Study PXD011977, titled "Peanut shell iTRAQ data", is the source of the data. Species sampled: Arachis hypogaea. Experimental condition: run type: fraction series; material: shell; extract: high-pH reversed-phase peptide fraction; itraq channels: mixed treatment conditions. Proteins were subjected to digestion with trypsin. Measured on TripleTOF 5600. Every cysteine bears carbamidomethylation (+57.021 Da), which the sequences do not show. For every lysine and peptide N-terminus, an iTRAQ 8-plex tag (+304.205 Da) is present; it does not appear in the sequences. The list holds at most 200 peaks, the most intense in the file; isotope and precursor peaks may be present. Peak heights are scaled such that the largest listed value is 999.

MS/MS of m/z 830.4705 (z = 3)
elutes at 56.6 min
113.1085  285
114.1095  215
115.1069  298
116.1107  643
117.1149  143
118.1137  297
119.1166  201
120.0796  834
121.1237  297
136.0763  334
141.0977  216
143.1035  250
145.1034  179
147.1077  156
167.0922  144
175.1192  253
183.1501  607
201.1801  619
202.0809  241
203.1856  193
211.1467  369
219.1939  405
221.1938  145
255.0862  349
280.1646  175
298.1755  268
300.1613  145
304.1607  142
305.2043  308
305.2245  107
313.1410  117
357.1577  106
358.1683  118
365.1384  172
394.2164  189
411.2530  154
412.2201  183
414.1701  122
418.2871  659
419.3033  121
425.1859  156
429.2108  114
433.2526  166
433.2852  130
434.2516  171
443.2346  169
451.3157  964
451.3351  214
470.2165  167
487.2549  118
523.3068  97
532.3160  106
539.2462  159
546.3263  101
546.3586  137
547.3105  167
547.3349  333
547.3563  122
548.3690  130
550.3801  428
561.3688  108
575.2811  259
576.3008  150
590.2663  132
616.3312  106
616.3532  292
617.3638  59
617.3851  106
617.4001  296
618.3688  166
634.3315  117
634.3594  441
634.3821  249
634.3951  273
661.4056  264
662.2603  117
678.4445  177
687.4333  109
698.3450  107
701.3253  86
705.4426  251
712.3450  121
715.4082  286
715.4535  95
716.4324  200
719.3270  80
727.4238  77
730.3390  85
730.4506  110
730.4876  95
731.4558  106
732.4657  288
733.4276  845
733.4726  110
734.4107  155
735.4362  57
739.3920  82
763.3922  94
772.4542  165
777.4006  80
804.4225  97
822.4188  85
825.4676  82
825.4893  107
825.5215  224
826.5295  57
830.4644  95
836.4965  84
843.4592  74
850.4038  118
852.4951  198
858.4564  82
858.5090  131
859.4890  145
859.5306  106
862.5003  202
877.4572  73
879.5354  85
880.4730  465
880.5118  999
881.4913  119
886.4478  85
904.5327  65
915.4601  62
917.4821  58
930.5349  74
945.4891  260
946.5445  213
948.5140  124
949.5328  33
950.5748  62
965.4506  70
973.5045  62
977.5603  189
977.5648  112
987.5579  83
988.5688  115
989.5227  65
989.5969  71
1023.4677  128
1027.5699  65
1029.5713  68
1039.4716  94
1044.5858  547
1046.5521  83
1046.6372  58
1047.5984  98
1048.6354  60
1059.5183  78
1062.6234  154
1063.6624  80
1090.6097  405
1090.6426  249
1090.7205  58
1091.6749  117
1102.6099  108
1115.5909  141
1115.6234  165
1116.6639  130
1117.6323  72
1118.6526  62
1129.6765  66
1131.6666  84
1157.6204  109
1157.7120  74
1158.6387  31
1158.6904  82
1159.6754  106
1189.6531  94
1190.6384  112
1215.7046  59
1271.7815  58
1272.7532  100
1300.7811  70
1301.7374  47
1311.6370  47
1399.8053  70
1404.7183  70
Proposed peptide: IESVFPLPISNYFQVK
Reliability: 99%
Modified residues: only the fixed ones | Elemental formula: C105[13C]14H185N25[15N]2O30 | Monoisotopic mass: 2488.4191 Da | Backbone bonds with an ion: 14 of 15 | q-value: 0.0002 | Observed mass: 2488.390 Da | Order taken from the database: P8-I9
Ion assignments:
- y1, 451.3157
- y2, 550.3801
- y3, 678.4445
- y4, 825.5215
- y5, 988.5688
- y6, 1102.6099
- y7, 1189.6531
- y9, 1399.8053
- b1, 418.2871
- b2, 547.3349
- b3, 634.3821
- b4, 733.4276
- b5, 880.5118
- b6, 977.5603
- b7, 1090.6426
- b9, 1300.7811
- y3-NH3, 661.4056
- y15-H2O²⁺, 1027.5699
- b3-H2O, 616.3532
- b5-H2O, 862.5003
- a4, 705.4426
- int(PIS-H2O), 280.1646
- int(PIS), 298.1755
- int(PISN), 412.2201
- int(PISNY), 575.2811
- Imm-Y, 136.0763
- tag reporter, 113.1085
- tag reporter, 114.1095
- tag reporter, 115.1069
- tag reporter, 116.1107
- tag reporter, 117.1149
- tag reporter, 118.1137
- tag reporter, 119.1166
- y4 isotope, 826.5295